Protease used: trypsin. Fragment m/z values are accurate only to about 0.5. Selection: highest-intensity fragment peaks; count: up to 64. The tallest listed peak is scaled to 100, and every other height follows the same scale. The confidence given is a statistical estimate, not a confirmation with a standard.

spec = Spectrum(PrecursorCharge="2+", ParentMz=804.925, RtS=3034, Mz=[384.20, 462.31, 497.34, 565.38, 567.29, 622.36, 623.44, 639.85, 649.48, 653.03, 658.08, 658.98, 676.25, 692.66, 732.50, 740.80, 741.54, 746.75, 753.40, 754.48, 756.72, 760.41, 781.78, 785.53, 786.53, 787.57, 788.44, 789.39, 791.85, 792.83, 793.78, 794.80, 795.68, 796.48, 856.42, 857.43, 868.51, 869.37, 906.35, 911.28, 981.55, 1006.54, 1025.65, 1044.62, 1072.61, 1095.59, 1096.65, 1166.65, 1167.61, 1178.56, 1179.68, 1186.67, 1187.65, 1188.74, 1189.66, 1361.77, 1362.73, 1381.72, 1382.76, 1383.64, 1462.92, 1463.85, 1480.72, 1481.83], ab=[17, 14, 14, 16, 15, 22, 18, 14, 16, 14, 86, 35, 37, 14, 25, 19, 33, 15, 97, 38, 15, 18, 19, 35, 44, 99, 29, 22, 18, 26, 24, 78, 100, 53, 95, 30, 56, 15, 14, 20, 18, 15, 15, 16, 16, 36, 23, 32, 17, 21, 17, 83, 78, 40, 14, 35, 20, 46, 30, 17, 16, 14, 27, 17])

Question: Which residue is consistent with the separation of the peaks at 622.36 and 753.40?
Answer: Observed difference: 131.04. Matching residue: methionine (M). Residue mass: 131.04.

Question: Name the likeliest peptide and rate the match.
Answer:
1) KVSQANIDMGFGITK (high, 99%)

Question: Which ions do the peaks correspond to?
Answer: {"565.38": "y5", "622.36": "y6", "753.40": "y7", "868.51": "y8", "981.55": "y9", "1095.59": "y10", "1166.65": "y11", "1381.72": "y13", "1480.72": "y14", "741.54": "b7", "856.42": "b8", "1044.62": "b10", "1361.77": "b13", "497.34": "b5-NH3", "795.68": "parent-H2O++", "754.48": "y7 isotope", "857.43": "b8 isotope", "869.37": "y8 isotope", "1096.65": "y10 isotope", "1167.61": "y11 isotope", "1362.73": "b13 isotope", "1382.76": "y13 isotope", "1481.83": "y14 isotope"}

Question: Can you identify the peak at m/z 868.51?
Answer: At m/z 868.51: y8, corresponding to the last 8 residues (DMGFGITK), charge 1+.

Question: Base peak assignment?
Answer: Peak m/z 795.68 -> parent-H2O++: the whole peptide after loss of water.

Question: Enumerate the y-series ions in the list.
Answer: y5, y6, y7, y8, y9, y10, y11, y13 and y14.